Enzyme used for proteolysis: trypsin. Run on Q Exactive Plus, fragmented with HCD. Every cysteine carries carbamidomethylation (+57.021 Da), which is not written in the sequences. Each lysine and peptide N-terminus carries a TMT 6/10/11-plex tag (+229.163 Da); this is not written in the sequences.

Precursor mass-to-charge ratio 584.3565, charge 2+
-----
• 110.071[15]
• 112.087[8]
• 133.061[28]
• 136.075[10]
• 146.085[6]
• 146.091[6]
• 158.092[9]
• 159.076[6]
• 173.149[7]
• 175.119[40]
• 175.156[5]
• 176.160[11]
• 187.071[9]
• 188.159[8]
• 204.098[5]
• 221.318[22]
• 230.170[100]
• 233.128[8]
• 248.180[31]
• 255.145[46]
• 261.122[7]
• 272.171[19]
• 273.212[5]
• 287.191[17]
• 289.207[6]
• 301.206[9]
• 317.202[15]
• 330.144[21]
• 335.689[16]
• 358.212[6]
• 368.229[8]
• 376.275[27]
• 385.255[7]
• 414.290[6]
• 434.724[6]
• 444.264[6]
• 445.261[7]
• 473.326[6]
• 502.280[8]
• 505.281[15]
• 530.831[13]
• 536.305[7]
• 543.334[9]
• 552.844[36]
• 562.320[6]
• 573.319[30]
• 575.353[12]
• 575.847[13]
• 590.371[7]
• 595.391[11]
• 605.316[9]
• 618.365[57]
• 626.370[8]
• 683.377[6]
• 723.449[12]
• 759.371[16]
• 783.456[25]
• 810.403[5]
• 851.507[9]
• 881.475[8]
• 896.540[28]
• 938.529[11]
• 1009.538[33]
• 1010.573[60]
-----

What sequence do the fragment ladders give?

Precursor record: m/z 584.3565 | charge 2+ | neutral mass 1166.698 Da.

y ladder, read from the C-terminal end, beginning with water plus a proton (19.018):
y1 175.119: +156.101 = R
y2 272.171: +97.052 = P
y3 385.255: +113.084 = L/I
y5 595.391: +210.136 = maybe L/I + P; order not shown
y? 723.449: +128.058 = maybe Q, or A + G; order not shown
y? 851.507: +128.058 = Q
Difference between MH+ and the last y ion: 316.20 = S with the terminal +229.16

Reading from the N-terminal end, the b series starts at a proton (1.007):
b1 317.202: +316.195 = S with the terminal +229.16
b2 445.261: +128.059 = Q
b3 502.280: +57.019 = G
b4 573.319: +71.039 = A
b6 783.456: +210.137 = maybe L/I + P; order not shown
b7 896.540: +113.084 = L/I
Subtract the last b ion from the whole peptide (MH+, less water): 253.16 = maybe P + R; order not shown

These singly charged ions give only part of the sequence: SQGA(210.137 Da)LPR. Each L may be isoleucine.

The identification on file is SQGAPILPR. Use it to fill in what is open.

210.137 = PI (calculated 210.137)
Total: 1166.697 Da calculated, 1166.698 Da from the precursor.

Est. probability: 99%
What each peak is: y1 = 175.12; y2 = 272.17; y3 = 385.26; y5 = 595.39; y7 = 723.45; y8 = 851.51; b1 = 317.20; b2 = 445.26; b3 = 502.28; b4 = 573.32; b6 = 783.46; b7 = 896.54; y1-NH3 = 158.09; y2-NH3 = 255.15; y3-NH3 = 368.23; a1 = 289.21; parent-H2O++ = 575.35; parent-NH3++ = 575.85; immonium R-NH3 = 112.09; cleaved tag = 230.17